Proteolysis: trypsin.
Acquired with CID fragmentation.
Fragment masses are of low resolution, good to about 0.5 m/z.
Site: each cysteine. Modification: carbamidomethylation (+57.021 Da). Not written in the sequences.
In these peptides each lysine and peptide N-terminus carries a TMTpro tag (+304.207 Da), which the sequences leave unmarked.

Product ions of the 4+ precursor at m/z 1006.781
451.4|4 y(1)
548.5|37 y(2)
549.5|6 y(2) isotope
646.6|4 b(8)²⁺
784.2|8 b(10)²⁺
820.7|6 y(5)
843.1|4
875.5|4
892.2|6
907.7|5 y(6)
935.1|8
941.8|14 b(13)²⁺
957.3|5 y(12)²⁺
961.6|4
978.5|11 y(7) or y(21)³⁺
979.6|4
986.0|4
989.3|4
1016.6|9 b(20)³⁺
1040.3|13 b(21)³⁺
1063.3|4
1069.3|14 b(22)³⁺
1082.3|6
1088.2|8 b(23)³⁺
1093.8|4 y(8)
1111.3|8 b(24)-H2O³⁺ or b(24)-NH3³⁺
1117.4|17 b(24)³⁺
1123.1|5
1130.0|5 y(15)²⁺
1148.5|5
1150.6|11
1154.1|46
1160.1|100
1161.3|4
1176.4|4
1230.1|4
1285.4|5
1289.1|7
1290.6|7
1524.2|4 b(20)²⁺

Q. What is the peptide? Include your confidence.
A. RIEEFLAQFQSLDETKEEEDASGSQPK, 99%

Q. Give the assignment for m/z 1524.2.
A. The identity of the m/z 1524.2 peak is b(20)²⁺: the first 20 residues (RIEEFLAQFQSLDETKEEED), charge 2+.